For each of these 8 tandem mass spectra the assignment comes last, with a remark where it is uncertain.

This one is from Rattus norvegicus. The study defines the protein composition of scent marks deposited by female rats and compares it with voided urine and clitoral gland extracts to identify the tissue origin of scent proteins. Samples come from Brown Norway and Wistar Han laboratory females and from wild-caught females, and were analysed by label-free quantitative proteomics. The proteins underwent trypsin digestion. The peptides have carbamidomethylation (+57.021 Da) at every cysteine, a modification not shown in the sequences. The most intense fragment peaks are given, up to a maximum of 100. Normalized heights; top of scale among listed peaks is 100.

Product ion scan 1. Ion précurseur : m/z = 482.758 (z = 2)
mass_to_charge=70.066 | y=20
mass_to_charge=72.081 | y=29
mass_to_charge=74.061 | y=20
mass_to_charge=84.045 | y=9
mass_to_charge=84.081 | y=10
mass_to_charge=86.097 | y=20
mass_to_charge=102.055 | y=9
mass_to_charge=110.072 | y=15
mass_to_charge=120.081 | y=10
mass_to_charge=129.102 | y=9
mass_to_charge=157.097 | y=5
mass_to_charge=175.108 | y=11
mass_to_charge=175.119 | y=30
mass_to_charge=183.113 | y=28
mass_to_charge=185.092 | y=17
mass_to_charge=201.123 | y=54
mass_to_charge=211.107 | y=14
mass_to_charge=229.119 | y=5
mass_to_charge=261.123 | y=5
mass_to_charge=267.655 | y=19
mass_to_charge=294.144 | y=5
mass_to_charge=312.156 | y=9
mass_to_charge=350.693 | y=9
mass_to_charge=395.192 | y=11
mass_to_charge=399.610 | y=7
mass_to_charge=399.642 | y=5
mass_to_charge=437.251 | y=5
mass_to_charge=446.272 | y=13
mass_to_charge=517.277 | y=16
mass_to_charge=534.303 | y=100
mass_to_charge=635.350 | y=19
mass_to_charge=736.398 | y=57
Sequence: DLTTPYVR
Confidence in the match: 0.85
Lower-ranked matches: none
Assigned peaks: immonium P (70.066), immonium V (72.081), immonium T (74.061), immonium L/I (86.097), y1 (175.119), a2 (201.123), b2-H2O (211.107), b2 (229.119), internal-PY (261.123), y4^2+ (267.655), b3-H2O (312.156), y3 (437.251), y4-NH3 (517.277), y4 (534.303), y5 (635.350), y6 (736.398)

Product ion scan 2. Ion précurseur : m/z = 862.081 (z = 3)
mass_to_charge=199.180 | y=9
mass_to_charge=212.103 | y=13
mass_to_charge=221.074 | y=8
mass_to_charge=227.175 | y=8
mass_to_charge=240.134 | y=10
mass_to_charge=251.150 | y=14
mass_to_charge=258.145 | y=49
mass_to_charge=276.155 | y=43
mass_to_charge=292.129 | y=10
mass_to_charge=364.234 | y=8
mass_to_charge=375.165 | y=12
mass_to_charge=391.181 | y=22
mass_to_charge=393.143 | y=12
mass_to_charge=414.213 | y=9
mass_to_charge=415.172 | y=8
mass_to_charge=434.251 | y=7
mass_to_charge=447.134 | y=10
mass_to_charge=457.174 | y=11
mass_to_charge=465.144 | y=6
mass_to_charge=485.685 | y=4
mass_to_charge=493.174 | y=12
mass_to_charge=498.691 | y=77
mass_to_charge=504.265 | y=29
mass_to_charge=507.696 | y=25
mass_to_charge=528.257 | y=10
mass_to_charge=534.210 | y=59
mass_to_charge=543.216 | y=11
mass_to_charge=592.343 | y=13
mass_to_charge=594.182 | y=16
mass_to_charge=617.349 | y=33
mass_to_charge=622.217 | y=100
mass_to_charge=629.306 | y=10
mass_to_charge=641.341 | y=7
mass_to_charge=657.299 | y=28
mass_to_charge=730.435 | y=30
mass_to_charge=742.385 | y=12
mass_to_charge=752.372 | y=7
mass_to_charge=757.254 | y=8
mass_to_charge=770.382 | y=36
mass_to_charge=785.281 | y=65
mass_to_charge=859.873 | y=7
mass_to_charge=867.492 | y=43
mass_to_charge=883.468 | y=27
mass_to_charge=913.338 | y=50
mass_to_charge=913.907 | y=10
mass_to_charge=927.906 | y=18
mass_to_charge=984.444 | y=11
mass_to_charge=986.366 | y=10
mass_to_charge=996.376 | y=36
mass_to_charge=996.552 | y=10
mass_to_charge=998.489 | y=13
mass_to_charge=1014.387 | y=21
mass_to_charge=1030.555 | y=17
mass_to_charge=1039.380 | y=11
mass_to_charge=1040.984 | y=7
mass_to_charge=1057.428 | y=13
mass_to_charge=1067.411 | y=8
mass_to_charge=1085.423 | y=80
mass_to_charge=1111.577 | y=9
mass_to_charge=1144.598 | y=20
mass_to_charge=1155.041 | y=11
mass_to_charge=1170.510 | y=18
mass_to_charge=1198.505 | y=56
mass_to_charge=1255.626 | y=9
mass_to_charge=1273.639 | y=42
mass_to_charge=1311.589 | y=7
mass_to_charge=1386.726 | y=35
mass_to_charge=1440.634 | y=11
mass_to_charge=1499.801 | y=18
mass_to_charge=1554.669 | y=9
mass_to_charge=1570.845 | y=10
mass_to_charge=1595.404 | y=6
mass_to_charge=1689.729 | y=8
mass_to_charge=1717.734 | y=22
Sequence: M[+15.9949]FS[-18.0106]EEYQTALLENYHLILDEK
Confidence in the match: 0.45
Lower-ranked matches: M[+15.9949]FSEE[-18.0106]YQTALLENYHLILDEK - 0.20; M[+15.9949]FSE[-18.0106]EYQTALLENYHLILDEK - 0.20
Assigned peaks, assuming the first: internal-LL-CO (199.180), internal-LL (227.175), internal-HL (251.150), y2-H2O (258.145), y2 (276.155), internal-YQ (292.129), internal-HLI (364.234), y3 (391.181), internal-YHL (414.213), internal-NYH (415.172), y7^2+ (434.251), b4 (493.174), y4 (504.265), internal-NYHL (528.257), y5 (617.349), b5 (622.217), y6 (730.435), b6 (785.281), y7 (867.492), b7 (913.338), b15^2+ (927.906), b16^2+ (984.444), b8-H2O (996.376), b8 (1014.387), y8 (1030.555), b17^2+ (1040.984), a9 (1057.428), b9-H2O (1067.411), b9 (1085.423), y9 (1144.598), b19^2+ (1155.041), a10 (1170.510), b10 (1198.505), y10-H2O (1255.626), y10 (1273.639), b11 (1311.589), y11 (1386.726), b12 (1440.634), y12 (1499.801), b13 (1554.669), y13 (1570.845), b14 (1717.734)

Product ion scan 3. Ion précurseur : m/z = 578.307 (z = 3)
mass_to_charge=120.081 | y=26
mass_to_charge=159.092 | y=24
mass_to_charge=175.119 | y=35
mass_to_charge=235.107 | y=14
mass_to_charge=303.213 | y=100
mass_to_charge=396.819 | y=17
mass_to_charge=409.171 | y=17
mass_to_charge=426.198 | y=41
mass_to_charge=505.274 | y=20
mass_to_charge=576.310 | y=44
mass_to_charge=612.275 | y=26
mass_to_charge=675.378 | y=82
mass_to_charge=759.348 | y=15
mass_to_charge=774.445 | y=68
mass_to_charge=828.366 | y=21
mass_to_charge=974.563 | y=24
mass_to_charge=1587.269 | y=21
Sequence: [+26.0157]-LNGDWFSIVVASDKR
Confidence in the match: 0.90
Lower-ranked matches: none
Assigned peaks: immonium F (120.081), immonium W (159.092), y1 (175.119), internal-FS (235.107), y2 (303.213), b4-NH3 (409.171), b4 (426.198), y4 (505.274), y5 (576.310), b5 (612.275), y6 (675.378), b6 (759.348), y7 (774.445), b7-H2O (828.366), y9 (974.563)

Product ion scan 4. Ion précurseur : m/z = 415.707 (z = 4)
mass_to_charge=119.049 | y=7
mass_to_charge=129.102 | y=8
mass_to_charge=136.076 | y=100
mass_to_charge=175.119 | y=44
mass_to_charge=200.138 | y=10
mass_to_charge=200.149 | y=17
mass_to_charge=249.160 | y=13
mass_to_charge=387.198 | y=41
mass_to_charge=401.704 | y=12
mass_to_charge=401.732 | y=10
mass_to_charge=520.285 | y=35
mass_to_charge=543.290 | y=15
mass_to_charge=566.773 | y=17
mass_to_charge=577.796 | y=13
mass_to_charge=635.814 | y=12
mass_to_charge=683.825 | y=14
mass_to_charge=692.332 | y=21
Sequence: IYNDDKRPDGVPDR
Confidence in the match: 0.90
Lower-ranked matches: none
Assigned peaks: immonium Y (136.076), y1 (175.119), a2 (249.160), y3 (387.198), y9^2+ (520.285), y5 (543.290), y10^2+ (577.796), y12-NH3^2+ (683.825), y12^2+ (692.332)

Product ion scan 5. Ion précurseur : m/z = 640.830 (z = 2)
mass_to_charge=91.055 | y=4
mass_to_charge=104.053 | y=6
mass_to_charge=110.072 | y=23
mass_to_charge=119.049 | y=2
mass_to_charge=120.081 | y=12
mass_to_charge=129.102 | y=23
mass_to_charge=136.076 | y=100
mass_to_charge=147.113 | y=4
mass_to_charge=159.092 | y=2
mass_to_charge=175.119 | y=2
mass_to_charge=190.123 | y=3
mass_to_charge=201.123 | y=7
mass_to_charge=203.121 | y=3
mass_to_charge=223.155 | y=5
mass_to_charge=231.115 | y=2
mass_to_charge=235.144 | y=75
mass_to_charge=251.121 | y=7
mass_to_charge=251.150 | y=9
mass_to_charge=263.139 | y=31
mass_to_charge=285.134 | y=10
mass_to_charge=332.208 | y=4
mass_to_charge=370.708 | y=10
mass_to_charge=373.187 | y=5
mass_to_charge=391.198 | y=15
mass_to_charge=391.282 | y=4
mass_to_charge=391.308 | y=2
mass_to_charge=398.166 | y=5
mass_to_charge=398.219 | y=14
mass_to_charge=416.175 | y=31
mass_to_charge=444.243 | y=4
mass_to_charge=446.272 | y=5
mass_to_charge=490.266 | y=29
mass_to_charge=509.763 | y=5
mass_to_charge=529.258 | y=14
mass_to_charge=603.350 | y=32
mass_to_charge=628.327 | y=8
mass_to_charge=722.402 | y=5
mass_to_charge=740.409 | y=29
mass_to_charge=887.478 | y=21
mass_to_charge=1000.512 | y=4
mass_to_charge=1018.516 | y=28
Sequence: YVMFHLVN[-17.0265]FK
Confidence in the match: 0.75
Lower-ranked matches: none
Assigned peaks: immonium M (104.053), immonium H (110.072), immonium F (120.081), y1-H2O (129.102), immonium Y (136.076), y1 (147.113), internal-VM-CO (203.121), internal-HL-CO (223.155), internal-VM (231.115), a2 (235.144), internal-HL (251.150), b2 (263.139), internal-FH (285.134), y6^2+ (370.708), y3-H2O (373.187), y3 (391.198), internal-FHL (398.219), internal-MFH (416.175), y7^2+ (444.243), y4 (490.266), y8^2+ (509.763), internal-MFHL (529.258), y5 (603.350), y6 (740.409), y7 (887.478), y8 (1018.516)

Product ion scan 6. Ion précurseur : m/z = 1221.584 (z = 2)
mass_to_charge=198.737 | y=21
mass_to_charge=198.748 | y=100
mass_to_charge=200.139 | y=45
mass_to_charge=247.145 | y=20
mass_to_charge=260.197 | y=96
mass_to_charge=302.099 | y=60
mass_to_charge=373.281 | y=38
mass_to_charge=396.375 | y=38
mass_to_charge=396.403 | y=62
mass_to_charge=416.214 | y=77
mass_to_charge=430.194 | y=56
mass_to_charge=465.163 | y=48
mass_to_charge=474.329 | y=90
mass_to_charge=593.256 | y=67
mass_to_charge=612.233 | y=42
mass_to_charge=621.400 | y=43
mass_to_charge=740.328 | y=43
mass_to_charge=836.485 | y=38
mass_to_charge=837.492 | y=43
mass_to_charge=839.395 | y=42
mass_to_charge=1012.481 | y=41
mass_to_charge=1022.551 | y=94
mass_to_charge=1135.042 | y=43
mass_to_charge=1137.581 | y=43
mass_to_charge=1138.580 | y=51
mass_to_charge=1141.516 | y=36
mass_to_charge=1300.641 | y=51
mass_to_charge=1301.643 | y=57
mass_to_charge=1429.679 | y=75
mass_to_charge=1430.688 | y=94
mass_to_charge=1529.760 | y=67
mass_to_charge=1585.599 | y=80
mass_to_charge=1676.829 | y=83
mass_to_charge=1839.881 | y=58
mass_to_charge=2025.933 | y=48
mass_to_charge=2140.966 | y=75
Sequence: TAKDGEYFVEYDGENTFTILK at M+2
Confidence in the match: 0.99
Lower-ranked matches: none
Assigned peaks: y2 (260.197), internal-DGE (302.099), y3 (373.281), b4 (416.214), internal-KDGE (430.194), internal-DGEY (465.163), y4 (474.329), y5 (621.400), y7 (836.485), y7 13C (837.492), y9 (1022.551), y10 (1137.581), y10 13C (1138.580), y11 (1300.641), y11 13C (1301.643), y12 (1429.679), y12 13C (1430.688)

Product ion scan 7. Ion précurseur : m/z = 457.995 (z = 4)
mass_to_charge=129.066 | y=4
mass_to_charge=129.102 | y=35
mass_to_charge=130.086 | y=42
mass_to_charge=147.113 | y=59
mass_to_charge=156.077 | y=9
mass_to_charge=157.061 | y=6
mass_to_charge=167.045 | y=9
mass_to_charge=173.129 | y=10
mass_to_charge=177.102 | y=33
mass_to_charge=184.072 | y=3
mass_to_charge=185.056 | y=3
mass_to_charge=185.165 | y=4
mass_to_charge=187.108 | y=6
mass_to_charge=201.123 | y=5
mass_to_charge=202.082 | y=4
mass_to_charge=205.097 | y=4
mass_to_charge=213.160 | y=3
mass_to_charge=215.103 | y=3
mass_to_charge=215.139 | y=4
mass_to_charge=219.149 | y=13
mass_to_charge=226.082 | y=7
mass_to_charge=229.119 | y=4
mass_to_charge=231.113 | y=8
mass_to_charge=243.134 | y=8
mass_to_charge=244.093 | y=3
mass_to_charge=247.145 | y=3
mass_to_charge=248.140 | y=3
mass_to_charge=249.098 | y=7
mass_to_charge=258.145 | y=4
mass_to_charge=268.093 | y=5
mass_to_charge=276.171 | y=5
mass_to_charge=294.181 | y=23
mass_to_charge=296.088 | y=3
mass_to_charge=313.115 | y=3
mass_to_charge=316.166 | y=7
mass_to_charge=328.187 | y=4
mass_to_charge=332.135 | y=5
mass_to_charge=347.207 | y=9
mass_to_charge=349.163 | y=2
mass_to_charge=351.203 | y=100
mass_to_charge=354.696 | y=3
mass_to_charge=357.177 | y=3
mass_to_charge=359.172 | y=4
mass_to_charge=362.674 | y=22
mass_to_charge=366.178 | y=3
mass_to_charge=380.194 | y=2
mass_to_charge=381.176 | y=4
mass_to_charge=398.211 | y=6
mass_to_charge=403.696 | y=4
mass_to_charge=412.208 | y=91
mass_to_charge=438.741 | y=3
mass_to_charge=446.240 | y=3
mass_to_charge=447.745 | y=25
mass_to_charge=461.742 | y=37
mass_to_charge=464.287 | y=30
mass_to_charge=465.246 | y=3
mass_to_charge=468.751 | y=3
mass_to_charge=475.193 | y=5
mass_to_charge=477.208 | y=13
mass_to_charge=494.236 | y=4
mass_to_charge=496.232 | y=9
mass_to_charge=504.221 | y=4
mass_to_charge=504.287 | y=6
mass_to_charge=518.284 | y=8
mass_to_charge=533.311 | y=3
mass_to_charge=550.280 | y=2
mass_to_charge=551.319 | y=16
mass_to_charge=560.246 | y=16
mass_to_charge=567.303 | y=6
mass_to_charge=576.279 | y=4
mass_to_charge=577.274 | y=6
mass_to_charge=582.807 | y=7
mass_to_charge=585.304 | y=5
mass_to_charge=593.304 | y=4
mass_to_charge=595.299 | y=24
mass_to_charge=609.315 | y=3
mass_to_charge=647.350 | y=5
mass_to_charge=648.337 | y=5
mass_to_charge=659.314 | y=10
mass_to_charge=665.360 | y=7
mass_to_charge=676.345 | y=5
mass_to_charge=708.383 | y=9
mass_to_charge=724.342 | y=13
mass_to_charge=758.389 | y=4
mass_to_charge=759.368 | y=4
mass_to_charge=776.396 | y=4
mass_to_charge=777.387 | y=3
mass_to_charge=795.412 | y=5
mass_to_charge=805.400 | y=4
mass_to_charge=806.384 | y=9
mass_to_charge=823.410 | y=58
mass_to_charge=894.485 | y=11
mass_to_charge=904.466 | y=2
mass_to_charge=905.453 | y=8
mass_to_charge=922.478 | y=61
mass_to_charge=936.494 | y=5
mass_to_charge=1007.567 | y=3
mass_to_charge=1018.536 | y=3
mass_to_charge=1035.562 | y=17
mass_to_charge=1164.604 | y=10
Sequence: none found

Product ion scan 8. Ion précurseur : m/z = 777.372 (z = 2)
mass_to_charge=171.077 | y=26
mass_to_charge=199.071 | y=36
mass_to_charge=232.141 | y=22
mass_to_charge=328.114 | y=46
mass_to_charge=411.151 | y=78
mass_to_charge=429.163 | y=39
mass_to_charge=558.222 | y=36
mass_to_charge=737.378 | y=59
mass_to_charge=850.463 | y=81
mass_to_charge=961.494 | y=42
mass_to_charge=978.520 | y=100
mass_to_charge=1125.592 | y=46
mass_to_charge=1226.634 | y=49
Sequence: [+26.0157]-DGETFQLMNLFGR
Confidence in the match: 0.90
Lower-ranked matches: none
Assigned peaks: a2 (171.077), b2 (199.071), y2 (232.141), b3 (328.114), b4-H2O (411.151), b4 (429.163), b5-H2O (558.222), y6 (737.378), y7 (850.463), y8-NH3 (961.494), y8 (978.520), y9 (1125.592), y10 (1226.634)